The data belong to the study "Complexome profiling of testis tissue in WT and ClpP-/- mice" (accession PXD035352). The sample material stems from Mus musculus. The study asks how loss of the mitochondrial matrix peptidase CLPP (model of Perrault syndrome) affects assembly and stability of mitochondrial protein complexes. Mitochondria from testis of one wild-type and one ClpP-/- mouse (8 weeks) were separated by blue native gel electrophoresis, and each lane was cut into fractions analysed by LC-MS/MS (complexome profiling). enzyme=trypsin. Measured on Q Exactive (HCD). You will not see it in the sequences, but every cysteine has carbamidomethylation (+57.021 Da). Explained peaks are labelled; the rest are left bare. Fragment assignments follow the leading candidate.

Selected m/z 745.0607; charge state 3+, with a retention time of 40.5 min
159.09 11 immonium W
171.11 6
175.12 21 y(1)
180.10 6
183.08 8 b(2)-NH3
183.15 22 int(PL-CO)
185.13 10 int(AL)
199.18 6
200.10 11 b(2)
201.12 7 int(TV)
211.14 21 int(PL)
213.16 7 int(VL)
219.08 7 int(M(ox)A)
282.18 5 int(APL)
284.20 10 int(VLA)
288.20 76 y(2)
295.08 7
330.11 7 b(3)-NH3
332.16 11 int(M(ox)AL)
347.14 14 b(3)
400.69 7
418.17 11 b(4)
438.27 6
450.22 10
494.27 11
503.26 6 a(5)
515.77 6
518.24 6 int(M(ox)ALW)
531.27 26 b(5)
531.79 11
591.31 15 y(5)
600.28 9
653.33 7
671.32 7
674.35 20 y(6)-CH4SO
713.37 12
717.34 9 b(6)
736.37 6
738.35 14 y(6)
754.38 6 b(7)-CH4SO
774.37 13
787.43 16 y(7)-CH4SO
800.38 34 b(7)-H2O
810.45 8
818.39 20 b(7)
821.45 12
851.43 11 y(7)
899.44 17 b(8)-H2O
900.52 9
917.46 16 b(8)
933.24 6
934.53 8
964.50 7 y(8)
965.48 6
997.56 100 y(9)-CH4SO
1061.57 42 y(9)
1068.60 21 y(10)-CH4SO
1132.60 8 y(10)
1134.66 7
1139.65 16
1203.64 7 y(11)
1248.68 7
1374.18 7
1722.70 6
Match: AQM(ox)ALWTVLAAPLLM(ox)STDLR, 99%
Precursor error: -2.0 ppm
Intensity explained: 75%
Cleavages seen: 16 of 19
Taxon: Mus musculus
Order not shown by the fragments: A1-Q2, S16-D18